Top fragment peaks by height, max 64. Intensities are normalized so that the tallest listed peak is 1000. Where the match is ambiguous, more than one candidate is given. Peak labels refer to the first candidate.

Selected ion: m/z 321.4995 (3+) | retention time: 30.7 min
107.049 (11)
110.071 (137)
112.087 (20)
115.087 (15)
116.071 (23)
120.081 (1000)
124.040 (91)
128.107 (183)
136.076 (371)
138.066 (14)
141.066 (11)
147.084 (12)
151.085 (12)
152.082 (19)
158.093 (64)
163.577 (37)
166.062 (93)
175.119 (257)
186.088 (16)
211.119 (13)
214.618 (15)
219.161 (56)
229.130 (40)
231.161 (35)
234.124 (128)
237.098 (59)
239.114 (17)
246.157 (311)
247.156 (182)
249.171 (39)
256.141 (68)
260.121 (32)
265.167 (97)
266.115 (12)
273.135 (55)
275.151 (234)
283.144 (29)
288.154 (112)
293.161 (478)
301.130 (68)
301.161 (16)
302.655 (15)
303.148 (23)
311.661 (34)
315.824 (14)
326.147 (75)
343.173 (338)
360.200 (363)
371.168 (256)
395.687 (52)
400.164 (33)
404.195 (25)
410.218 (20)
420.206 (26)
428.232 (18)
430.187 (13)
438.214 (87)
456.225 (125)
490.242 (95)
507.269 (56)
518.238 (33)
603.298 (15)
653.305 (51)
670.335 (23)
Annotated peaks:
y1 +R 175.119
y2 +A 246.157
y3 +N 360.200
y4 +F 507.269
y5 +Y 670.335
y6^2+ +H 404.195
b2 +[Acetyl]-LH 293.161
b2^2+ 147.084
b3 +Y 456.225
b4 +F 603.298
y1-17 158.093
y2-17 229.130
y3-17 343.173
y4-17 490.242
y5-17 653.305
y6-17^2+ 395.687
b2-18 275.151
b3-18 438.214
a1 128.107
a2 265.167
a3 428.232
precursor-17^3+ 315.824
internal NA 186.088
internal HY-28 273.135
internal HY 301.130
imm. H 110.071
imm. R-17 112.087
imm. F 120.081
imm. Y 136.076
Assignment: [Acetyl]-LHYFNAR [very high]
Mods: acetylation on the N-terminus
Chemical formula: C45H63N13O11
Cleavages seen: 6 of 6
Protein match: Glutathione S-transferase A1 (GSTA1, P08263)
Observed mass: 961.477 Da
Residues the ladder does not order: none

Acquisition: Sample organism: Homo sapiens. Proteins were cut into peptides with trypsin. Precursor fragmentation: HCD.